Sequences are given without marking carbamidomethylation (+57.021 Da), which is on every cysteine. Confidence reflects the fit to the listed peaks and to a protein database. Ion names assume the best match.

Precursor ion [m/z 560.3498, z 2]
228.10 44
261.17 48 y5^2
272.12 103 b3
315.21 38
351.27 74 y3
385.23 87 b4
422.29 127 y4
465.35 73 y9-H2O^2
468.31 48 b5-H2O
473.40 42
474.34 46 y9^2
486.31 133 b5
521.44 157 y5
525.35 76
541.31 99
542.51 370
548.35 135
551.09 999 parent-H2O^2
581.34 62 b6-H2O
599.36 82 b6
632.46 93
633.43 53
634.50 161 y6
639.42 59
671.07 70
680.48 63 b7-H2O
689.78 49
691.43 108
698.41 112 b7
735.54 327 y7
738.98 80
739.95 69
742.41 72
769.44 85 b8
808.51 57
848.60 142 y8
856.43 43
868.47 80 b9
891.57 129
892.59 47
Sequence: GDVLTIVAVTK[Label:2H(4)] (very high)
Modified residues: a SILAC label on K11
Theoretical neutral mass: 1118.6849 Da
Error: +0.1 ppm
Share of listed intensity explained: 63%
Bonds covered: 8 of 10
Source protein: Tyrosine-protein kinase CSK (CSK, P41240)
Residues: 33-43
Organism: Homo sapiens
Observed mass: 1118.685 Da

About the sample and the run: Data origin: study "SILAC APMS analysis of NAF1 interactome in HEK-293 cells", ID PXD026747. The sample analysed here came from Homo sapiens. The proteins were cleaved with trypsin. Spectra from LTQ Orbitrap Elite. MS2 resolution: low (0.5 m/z tolerance).